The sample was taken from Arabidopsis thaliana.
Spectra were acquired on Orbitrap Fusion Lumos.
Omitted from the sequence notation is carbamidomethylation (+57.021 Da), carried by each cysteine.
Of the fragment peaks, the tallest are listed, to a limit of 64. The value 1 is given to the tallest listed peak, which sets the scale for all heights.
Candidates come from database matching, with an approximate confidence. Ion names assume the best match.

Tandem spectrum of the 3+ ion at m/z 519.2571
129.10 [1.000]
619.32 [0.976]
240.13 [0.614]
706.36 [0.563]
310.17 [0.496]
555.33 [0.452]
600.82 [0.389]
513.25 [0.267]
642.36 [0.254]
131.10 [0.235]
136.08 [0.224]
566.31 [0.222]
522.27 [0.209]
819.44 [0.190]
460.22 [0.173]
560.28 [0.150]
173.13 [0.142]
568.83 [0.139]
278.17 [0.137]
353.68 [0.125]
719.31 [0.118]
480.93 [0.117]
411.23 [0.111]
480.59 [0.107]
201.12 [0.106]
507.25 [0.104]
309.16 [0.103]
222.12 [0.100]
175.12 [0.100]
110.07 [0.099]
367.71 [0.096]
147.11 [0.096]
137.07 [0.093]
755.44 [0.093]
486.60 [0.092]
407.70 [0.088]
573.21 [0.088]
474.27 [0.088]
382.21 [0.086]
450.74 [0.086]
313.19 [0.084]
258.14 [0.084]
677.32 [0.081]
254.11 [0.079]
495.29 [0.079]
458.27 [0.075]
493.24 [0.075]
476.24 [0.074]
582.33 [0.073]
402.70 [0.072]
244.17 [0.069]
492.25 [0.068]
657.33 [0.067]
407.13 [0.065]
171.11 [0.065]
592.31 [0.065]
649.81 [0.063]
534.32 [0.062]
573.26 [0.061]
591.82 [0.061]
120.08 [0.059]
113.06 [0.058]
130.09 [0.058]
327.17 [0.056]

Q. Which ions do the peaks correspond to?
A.
y1 175.12
y4 522.27
y5 619.32
y5^2 310.17
y6 706.36
y6^2 353.68
y7 819.44
y8^2 474.27
y10^2 566.31
y11^2 649.81
y12^3 476.24
b2 258.14
y4-64 458.27
y5-64 555.33
y5-64^2 278.17
y6-64 642.36
y7-64 755.44
y10-64^2 534.32
y11-98^2 600.82
b2-18 240.13
b3-98 327.17
b3-18 407.13
b6-18 719.31
b8-18^2 460.22
p-98^3 486.60
p-18^3 513.25
internal-LS-28 173.13
internal-LS 201.12
internal-PSK 313.19

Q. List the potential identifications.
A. EKS[+79.9663]PSKLSPSM[+15.9949]LR
Confidence: 0.99
Not ruled out: none found